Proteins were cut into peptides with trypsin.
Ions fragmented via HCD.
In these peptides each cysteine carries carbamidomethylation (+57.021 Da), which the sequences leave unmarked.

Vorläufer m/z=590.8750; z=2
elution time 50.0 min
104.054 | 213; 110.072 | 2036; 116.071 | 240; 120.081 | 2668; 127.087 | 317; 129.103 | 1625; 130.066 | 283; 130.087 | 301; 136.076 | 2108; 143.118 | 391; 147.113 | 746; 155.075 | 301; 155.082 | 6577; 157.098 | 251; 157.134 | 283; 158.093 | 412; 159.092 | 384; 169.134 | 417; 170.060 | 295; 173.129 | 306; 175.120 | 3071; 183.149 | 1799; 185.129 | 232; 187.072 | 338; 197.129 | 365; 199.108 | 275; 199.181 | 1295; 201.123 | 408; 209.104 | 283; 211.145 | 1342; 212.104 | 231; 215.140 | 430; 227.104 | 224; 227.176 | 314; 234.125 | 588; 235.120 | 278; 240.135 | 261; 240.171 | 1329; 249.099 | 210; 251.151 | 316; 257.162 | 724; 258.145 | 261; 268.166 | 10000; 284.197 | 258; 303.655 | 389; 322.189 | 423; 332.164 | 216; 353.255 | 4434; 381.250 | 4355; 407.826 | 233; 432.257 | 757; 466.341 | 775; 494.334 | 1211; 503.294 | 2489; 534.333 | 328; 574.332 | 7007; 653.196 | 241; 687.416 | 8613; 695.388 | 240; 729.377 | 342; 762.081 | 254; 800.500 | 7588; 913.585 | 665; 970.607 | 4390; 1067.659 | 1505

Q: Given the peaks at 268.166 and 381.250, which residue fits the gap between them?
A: The interval measures 113.084 and matches leucine or isoleucine (L/I), residue mass 113.084.

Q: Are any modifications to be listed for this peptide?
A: No modification to report.

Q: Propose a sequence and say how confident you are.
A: IPGIIIAASAVR
Probability: 99%
Could also be: n/a

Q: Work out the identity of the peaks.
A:
175.120: y1
432.257: y4
503.294: y5
574.332: y6
687.416: y7
800.500: y8
913.585: y9
970.607: y10
1067.659: y11
534.333: y11 2+
211.145: b2
268.166: b3
381.250: b4
494.334: b5
158.093: y1-NH3
257.162: y2-NH3
183.149: a2
240.171: a3
353.255: a4
466.341: a5
127.087: internal-PG-CO
155.082: internal-PG
157.134: internal-IA-CO
185.129: internal-IA
199.181: internal-II-CO
227.176: internal-II
240.135: internal-SAV-H2O
258.145: internal-SAV
284.197: internal-GII